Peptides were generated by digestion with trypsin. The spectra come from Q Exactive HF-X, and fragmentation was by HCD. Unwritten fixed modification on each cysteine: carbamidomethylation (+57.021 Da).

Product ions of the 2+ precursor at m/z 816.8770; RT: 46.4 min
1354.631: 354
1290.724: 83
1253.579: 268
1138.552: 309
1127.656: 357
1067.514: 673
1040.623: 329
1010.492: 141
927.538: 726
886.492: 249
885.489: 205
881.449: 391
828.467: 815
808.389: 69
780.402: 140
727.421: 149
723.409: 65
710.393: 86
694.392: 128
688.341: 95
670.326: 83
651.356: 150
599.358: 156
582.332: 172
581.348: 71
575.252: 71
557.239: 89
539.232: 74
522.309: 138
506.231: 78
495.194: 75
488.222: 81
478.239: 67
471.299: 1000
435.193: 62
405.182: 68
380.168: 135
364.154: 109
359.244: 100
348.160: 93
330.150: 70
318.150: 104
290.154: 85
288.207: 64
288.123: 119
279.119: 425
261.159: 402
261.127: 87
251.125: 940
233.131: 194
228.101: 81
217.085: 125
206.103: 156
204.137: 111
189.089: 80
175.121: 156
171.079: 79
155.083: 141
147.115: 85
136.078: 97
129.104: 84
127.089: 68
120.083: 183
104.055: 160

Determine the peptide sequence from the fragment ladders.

The precursor's neutral mass is 1631.739 Da, given m/z 816.8770 and charge 2+.

y series, read from the C-terminus, beginning at water plus a proton (19.018):
y1 175.121: +156.103 = R
y2 288.207: +113.086 = L/I
y3 359.244: +71.037 = A
y4 522.309: +163.065 = Y
y5 651.356: +129.047 = E
y6 780.402: +129.046 = E
y7 881.449: +101.047 = T
y8 1010.492: +129.043 = E
y9 1067.514: +57.022 = G
y10 1138.552: +71.038 = A
y11 1253.579: +115.027 = D
y12 1354.631: +101.052 = T
Last y ion to whole peptide (MH+): 278.12 = possibly F + M (order not shown)

b ladder, starting at 1.007 for a proton, read from the N-terminus:
b2 279.119: +278.112 = possibly F + M (order not shown)
b3 380.168: +101.049 = T
b4 495.194: +115.026 = D

Reading, N- to C-terminus: {278.112}TDAGETEEYALR (unresolved stretches are given as masses). L stands for leucine or isoleucine, which have the same mass.

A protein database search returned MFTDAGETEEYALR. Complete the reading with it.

Gap 278.112 -> MF (278.109)
The peptide's calculated mass is 1631.714 Da.

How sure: 99%
Peak labels:
* 251.13 = a2
* 1067.51 = y9
* 279.12 = b2
* 881.45 = y7
* 1354.63 = y12
* 1138.55 = y10
* 1253.58 = y11
* 120.08 = imm. F
* 104.06 = imm. M
* 175.12 = y1
* 651.36 = y5
* 1010.49 = y8
* 780.40 = y6
* 522.31 = y4
* 380.17 = b3
* 288.12 = TDA internal
* 364.15 = FTD internal
* 359.24 = y3
* 136.08 = imm. Y
* 495.19 = b4
* 288.21 = y2
* 435.19 = FTDA internal
Probable co-eluting peptide: STGPYSLVTQQPLGGK, 2+, precursor 816.95. Ions: y1 147.12, b2 189.09, y2 204.14, y3 261.16, y5 471.30, b5 506.23, y6 599.36, y7 727.42, y8 828.47, y9 927.54, y10 1040.62, y11 1127.66, y12 1290.72